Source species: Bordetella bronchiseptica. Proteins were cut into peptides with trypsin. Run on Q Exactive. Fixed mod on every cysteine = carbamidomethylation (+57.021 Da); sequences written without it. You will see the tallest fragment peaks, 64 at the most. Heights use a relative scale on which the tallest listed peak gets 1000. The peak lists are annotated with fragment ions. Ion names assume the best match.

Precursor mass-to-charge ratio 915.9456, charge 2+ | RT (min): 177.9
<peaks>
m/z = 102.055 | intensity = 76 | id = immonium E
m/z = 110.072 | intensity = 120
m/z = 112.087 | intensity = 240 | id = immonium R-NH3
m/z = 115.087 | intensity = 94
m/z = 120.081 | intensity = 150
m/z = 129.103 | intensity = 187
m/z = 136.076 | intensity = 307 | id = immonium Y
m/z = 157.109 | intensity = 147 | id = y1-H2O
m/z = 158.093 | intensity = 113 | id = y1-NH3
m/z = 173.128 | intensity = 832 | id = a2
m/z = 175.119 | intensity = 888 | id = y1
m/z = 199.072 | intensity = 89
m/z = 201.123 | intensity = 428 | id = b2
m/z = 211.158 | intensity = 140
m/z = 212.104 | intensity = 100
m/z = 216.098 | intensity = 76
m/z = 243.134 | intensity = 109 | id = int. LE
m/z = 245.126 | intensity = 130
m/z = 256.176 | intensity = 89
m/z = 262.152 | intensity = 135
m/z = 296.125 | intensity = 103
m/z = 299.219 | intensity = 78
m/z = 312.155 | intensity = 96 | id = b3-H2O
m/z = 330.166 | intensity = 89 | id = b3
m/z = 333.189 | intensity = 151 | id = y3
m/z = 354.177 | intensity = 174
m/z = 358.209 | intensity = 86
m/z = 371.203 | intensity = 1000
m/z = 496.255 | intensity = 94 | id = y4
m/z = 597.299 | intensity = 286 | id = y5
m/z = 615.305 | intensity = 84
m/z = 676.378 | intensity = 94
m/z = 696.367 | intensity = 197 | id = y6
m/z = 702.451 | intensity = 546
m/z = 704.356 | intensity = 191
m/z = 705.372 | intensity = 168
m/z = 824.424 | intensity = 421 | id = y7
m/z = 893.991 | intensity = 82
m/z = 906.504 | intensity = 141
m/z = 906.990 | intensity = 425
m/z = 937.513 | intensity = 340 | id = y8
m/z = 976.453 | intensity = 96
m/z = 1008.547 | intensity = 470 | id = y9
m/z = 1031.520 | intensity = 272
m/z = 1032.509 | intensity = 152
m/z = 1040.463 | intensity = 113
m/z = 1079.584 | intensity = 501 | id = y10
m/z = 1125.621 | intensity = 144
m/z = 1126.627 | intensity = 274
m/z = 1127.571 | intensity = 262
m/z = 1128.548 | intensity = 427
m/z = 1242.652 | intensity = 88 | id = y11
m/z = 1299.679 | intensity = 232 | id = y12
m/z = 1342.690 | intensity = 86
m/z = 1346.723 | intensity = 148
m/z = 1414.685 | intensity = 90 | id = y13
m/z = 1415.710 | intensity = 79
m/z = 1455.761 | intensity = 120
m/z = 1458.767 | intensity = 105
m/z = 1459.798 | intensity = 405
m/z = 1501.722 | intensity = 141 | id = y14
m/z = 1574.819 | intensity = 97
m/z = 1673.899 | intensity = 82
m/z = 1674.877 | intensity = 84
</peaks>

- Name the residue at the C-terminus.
  The residue is arginine (R).

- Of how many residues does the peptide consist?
  17 residues.

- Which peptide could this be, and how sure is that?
  SLESDGYAAIQVTYGTR - high

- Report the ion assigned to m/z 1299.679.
  Identity of m/z 1299.679: y12 - the last 12 residues (GYAAIQVTYGTR), charge 1+.